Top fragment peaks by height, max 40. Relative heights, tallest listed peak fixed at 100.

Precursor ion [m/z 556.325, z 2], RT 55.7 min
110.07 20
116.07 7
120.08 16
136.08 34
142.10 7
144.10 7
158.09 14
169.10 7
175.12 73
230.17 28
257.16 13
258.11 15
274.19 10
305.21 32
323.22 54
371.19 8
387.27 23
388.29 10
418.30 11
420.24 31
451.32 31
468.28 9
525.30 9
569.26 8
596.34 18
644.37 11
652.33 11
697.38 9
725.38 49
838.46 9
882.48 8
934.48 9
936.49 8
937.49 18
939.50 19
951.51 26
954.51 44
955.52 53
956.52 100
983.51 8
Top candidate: [TMTpro]-YGAEIVR
Certainty: 99%
Formula: C44[13C]7H83N11[15N]2O14 | Monoisotopic mass: 1110.6358 Da | Share of listed intensity explained: 38% | Cleavages seen: 6 of 6 | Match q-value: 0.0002 | From protein: Carbohydrate sulfotransferase 14 (Chst14, Q80V53) | Residues: 237-243 | Neutral mass: 1110.635 Da
Peak labels:
- 175.12: y1+ +R
- 274.19: y2+ +V
- 387.27: y3+ +I
- 644.37: y6+ +GAE
- 468.28: b1+ +[TMTpro]-Y
- 525.30: b2+ +G
- 596.34: b3+ +A
- 725.38: b4+ +E
- 838.46: b5+ +I
- 158.09: y1-NH3+
- 257.16: y2-NH3+
- 697.38: a4+
- 258.11: int GAE
- 371.19: int GAEI
- 136.08: immonium Y
- 305.21: whole tag

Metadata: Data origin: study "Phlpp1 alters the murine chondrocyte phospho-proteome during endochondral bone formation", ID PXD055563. Sample: Mus musculus. Conditions of this sample: material: chondrocytes; extract: total protein (unenriched); fraction: 11. Protease for the digest: trypsin. Acquisition instrument: Orbitrap Fusion Lumos.